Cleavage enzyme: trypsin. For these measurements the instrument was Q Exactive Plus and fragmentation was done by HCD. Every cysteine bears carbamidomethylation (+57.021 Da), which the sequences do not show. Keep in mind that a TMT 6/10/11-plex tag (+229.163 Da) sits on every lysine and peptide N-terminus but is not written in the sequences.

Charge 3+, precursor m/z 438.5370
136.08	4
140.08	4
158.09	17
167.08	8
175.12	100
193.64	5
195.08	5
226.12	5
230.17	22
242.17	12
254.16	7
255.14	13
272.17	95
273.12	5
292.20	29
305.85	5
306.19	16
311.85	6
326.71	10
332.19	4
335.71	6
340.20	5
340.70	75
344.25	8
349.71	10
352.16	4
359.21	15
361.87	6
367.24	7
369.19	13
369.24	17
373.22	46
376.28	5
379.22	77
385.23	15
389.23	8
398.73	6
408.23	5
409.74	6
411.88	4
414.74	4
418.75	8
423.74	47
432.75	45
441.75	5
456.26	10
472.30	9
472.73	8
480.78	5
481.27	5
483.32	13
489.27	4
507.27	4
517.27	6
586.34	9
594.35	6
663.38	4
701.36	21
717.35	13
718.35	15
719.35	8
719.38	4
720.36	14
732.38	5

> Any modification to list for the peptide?
Yes, report phosphorylation on S4 and phosphorylation on S6.

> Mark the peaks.
175.12 y1 | 272.17 y2 | 340.70 b4-H3PO4^2 | 230.17 cleaved tag | 158.09 y1-NH3 | 306.19 b3^2 | 483.32 b2 | 255.14 y2-NH3 | 242.17 b2^2 | 472.73 b6-H3PO4^2 | 389.23 b5-H3PO4^2 | 254.16 y2-H2O | 594.35 b3-NH3 | 193.64 b1^2

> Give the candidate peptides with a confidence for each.
RPQS(ph)PS(ph)PR
Chance of being right: 99%
Could also be: nothing close

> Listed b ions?
b1, b2 and b3.

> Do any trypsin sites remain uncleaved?
No missed sites.

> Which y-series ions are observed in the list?
y1 and y2.